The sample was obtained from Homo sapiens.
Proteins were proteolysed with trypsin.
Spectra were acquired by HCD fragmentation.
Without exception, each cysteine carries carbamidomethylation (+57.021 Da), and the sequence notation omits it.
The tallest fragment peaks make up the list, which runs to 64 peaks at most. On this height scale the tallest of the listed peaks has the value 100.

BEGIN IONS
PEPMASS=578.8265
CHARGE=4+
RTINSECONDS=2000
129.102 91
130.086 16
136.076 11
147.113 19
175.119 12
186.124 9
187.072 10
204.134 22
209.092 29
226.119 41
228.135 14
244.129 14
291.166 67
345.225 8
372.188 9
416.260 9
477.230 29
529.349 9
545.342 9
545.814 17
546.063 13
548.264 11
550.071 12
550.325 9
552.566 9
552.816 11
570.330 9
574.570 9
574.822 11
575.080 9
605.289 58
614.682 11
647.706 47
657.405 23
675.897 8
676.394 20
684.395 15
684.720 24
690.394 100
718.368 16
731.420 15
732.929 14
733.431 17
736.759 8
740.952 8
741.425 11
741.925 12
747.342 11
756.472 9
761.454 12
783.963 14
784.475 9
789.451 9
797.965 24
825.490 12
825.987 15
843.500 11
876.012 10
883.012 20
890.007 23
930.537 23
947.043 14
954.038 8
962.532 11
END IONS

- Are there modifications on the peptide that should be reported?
  The answer is no.

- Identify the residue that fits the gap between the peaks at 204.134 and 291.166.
  The spacing comes out at 87.032. That corresponds to serine (S), residue mass 87.032.

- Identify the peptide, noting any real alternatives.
    DKQVYRATHRLLLLGAGESGK: 99%

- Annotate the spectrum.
  147.113 → y1
204.134 → y2
291.166 → y3
477.230 → y5
548.264 → y6
605.289 → y7
718.368 → y8
675.897 → y13^2+
614.682 → y17^3+
647.706 → y18^3+
690.394 → y19^3+
550.071 → y20^4+
244.129 → b2
372.188 → b3
741.425 → b12^2+
797.965 → b13^2+
883.012 → b15^2+
947.043 → b17^2+
129.102 → y1-H2O
130.086 → y1-NH3
186.124 → y2-H2O
962.532 → y18-NH3^2+
226.119 → b2-H2O
789.451 → b13-NH3^2+
574.570 → precursor-NH3^4+
187.072 → GE internal
228.135 → QV internal
136.076 → imm. Y
550.325 → y20^4+ 13C
574.822 → precursor-NH3^4+ 13C
741.925 → b12^2+ 13C